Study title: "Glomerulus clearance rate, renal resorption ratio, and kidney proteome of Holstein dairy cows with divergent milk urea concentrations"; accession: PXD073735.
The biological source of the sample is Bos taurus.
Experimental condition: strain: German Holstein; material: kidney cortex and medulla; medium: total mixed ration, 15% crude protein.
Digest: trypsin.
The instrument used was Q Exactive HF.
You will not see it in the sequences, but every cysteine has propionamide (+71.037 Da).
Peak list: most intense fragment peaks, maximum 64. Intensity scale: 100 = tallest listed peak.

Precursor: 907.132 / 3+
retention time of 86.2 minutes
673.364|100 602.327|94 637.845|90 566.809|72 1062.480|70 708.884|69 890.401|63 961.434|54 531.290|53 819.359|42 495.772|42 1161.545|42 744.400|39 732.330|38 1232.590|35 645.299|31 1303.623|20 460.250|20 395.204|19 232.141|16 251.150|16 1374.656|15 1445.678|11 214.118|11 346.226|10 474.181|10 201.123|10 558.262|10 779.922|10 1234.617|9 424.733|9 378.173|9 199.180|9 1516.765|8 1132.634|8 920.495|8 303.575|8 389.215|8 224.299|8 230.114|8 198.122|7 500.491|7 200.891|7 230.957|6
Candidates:
* HLLPTSGAAAAAAAAAAAAVTAASSSYYGR	99%
PTMs: none | Molecular formula: C118H187N35O39 | Theoretical neutral mass: 2718.3725 Da | Share of listed intensity explained: 92% | Source protein: RNA-binding protein 4 (RBM4, Q3MHX3) | Species: Bos taurus | Observed mass: 2718.374 Da | Stretches of unproven order: H1-L2, L3-A8, G29-R30
Annotated peaks: y2 at 232.141, y3 at 395.204, y4 at 558.262, y5 at 645.299, y6 at 732.330, y7 at 819.359, y8 at 890.401, y9 at 961.434, y10 at 1062.480, y11 at 1161.545, y12 at 1232.590, y13 at 1303.623, y14 at 1374.656, y15 at 1445.678, b2 at 251.150, b8++ at 389.215, b9++ at 424.733, b10++ at 460.250, b11++ at 495.772, b12++ at 531.290, b13++ at 566.809, b14++ at 602.327, b15++ at 637.845, b16++ at 673.364, b17++ at 708.884, b18++ at 744.400, b19++ at 779.922, y3-NH3 at 378.173, b3-H2O at 346.226, internal-VT at 201.123, internal-AAA at 214.118, internal-AAS at 230.114